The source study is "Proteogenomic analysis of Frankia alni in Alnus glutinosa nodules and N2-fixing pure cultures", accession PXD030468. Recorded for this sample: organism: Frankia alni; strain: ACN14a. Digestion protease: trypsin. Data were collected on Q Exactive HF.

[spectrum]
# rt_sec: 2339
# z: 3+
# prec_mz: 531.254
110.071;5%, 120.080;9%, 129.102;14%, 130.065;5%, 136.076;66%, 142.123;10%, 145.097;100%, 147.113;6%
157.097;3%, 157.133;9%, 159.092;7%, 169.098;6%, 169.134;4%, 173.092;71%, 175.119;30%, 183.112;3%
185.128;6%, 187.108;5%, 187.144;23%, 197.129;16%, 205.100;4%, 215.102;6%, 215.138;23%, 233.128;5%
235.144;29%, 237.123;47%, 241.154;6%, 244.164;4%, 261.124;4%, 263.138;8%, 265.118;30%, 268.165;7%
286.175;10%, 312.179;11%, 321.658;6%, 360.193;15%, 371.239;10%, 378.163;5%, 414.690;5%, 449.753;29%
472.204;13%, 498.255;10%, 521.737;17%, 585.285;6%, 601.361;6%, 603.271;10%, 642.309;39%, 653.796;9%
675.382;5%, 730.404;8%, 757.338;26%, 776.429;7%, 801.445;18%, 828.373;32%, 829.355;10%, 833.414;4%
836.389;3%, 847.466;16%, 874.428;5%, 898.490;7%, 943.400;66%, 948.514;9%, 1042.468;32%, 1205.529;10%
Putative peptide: TALTYIDGSGN[Deamidated]WHR, probability 0.95
Explained intensity: 56%; Bond coverage: 8 of 13; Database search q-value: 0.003; Order taken from the database: T1-A2, I6-G8, S9-N11
Fragment matches:
- 110.071: immonium H
- 136.076: immonium Y
- 145.097: a(2)
- 157.133: int(AL-CO)
- 159.092: immonium W
- 173.092: b(2)
- 175.119: y(1)
- 185.128: int(AL)
- 187.144: int(LT-CO)
- 197.129: int(LT-H2O)
- 215.138: int(LT)
- 237.123: int(TY-CO)
- 265.118: int(TY)
- 268.165: b(3)-H2O
- 286.175: b(3)
- 312.179: y(2)
- 498.255: y(3)
- 521.737: y(9)++
- 603.271: y(10)++
- 653.796: y(11)++
- 757.338: y(6)
- 1042.468: y(9)
- 1205.529: y(10)